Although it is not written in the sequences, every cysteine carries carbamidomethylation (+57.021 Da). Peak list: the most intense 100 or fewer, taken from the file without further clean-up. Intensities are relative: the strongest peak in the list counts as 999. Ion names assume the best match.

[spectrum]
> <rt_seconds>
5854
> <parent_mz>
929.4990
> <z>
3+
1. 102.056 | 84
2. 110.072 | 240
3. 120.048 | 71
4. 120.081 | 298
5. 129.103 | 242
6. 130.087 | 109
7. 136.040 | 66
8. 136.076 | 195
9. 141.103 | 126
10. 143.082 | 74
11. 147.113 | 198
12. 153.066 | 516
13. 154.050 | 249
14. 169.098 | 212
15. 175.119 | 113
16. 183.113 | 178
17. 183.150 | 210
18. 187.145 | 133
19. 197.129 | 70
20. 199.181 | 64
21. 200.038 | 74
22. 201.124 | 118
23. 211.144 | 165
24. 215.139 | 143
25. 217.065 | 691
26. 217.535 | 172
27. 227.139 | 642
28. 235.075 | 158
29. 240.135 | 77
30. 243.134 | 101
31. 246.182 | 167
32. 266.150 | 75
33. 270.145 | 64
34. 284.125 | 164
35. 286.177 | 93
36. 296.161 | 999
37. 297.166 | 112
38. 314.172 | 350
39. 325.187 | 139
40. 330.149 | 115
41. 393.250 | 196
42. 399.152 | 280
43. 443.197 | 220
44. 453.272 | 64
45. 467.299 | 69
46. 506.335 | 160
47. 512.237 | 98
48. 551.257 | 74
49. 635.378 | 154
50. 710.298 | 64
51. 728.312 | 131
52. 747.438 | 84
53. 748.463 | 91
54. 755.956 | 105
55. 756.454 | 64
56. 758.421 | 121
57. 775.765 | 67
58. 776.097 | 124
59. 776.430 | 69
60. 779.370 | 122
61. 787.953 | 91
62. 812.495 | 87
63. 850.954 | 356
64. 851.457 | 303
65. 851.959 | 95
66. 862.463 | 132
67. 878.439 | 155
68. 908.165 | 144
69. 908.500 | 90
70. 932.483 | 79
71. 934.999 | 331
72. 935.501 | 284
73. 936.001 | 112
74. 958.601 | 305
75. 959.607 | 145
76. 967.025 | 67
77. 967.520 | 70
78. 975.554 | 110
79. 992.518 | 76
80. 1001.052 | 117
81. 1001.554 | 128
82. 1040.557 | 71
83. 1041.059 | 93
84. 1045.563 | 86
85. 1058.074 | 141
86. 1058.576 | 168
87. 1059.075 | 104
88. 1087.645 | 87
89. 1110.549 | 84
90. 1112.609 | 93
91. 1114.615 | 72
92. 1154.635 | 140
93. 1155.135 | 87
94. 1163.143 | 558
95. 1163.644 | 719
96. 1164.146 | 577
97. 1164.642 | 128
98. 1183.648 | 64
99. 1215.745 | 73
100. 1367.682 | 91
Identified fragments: 147.113 y_1 +K, 246.182 y_2 +V, 393.250 y_3 +F, 197.129 y_3++, 506.335 y_4 +L, 635.378 y_5 +E, 748.463 y_6 +I, 958.601 y_8 +PL, 1087.645 y_9 +E, 1215.745 y_10 +K, 1001.052 y_17++, 129.103 y_1-H2O, 130.087 y_1-NH3, 102.056 imm(E), 120.081 imm(F), 959.607 y_8 isotope, 1001.554 y_17++ isotope
Rank 1: (+42.01)-MALSMPLNGLKEEDKEPLIELFVK
Confidence in the match: very strong
Mods: acetylation on the N-terminus; Theoretical neutral mass: 2785.4646 Da; Precursor mass error: +3.8 ppm; Intensity explained: 15%; Taxon: Homo sapiens
Looks chimeric with: GSITSVQAIYVPADDLTDPAPATTFAHLDATTVLSR, 4+, precursor 929.48. Ions: 175.119 y_1, 747.438 y_7, 862.463 y_8, 975.554 y_9, 1112.609 y_10, 1183.648 y_11

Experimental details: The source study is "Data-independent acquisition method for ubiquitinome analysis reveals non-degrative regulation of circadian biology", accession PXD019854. Species sampled: Homo sapiens. Experimental condition: strain: U2OS; material: cells; treatment: MG132 (proteasome inhibitor); dose: 10 µM; time: 4 h; medium: DMEM with 10% fetal bovine serum; extract: diGly (K-ε-GG) antibody enrichment; fraction: pool P2. The protease used was trypsin. Tandem mass spectra were obtained on Q Exactive by means of HCD fragmentation.